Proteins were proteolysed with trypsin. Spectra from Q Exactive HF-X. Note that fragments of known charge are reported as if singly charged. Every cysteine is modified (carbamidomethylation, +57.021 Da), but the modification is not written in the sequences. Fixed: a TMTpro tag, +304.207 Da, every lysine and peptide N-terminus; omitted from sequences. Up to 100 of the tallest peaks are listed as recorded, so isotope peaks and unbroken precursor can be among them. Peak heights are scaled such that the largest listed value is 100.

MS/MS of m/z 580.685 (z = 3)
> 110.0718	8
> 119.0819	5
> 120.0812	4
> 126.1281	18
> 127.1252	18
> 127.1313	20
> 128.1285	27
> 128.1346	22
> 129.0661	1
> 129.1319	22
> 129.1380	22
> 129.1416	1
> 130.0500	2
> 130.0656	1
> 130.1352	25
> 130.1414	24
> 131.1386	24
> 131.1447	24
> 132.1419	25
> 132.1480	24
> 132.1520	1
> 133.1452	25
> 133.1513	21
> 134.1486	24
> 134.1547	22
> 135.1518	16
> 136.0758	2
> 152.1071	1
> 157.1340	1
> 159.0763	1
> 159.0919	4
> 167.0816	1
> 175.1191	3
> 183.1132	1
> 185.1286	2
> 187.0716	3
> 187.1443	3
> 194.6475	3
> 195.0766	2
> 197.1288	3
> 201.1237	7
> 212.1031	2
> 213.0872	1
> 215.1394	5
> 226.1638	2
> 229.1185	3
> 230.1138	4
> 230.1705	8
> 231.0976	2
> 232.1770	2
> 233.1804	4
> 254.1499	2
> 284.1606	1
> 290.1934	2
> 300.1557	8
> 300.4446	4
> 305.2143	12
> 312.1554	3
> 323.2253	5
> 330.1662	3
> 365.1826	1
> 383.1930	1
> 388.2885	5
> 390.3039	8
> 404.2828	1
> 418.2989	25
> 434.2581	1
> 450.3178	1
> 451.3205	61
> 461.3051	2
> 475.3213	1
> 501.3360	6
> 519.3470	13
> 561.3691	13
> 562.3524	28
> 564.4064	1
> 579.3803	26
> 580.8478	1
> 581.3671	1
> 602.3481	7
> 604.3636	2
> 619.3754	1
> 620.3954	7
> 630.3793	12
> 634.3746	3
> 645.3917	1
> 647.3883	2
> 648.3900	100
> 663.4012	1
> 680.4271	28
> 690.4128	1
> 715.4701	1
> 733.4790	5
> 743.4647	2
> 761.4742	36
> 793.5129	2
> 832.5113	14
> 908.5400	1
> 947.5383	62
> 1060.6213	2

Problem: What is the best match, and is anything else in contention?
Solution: ITEIADLTQK
Confidence in the match: confident

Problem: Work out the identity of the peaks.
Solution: 126.1281 reporter ion, 127.1252 reporter ion, 127.1313 reporter ion, 128.1285 reporter ion, 128.1346 reporter ion, 129.1319 reporter ion, 129.1380 reporter ion, 129.1416 reporter ion, 130.1352 reporter ion, 130.1414 reporter ion, 131.1386 reporter ion, 131.1447 reporter ion, 132.1419 reporter ion, 132.1480 reporter ion, 132.1520 reporter ion, 133.1452 reporter ion, 133.1513 reporter ion, 134.1486 reporter ion, 134.1547 reporter ion, 135.1518 reporter ion, 157.1340 int. IA-28, 159.0763 int. AD-28, 185.1286 int. IA, 187.0716 int. AD, 187.1443 int. LT-28, 197.1288 int. LT-18, 201.1237 int. DL-28, 212.1031 int. TQ-18, 213.0872 int. TE-18, 215.1394 int. LT, 226.1638 y1(2+), 229.1185 int. DL, 230.1138 int. TQ, 231.0976 int. TE, 290.1934 y2(2+), 300.1557 int. IAD, 305.2143 cleaved tag, 312.1554 int. DLT-18, 330.1662 int. DLT, 390.3039 a1, 418.2989 b1, 451.3205 y1, 501.3360 b2-18, 519.3470 b2, 561.3691 y2-18, 562.3524 y2-17, 602.3481 y8-18(2+), 620.3954 a3, 630.3793 b3-18, 648.3900 b3, 663.4012 y3-17, 680.4271 y3, 733.4790 a4, 743.4647 b4-18, 761.4742 b4, 793.5129 y4, 832.5113 b5, 908.5400 y5, 947.5383 b6, 1060.6213 b7

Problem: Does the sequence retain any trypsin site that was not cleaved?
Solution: None present.

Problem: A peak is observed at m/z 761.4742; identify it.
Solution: Assignment for m/z 761.4742: b4, i.e. the first 4 residues (ITEI), charge 1+.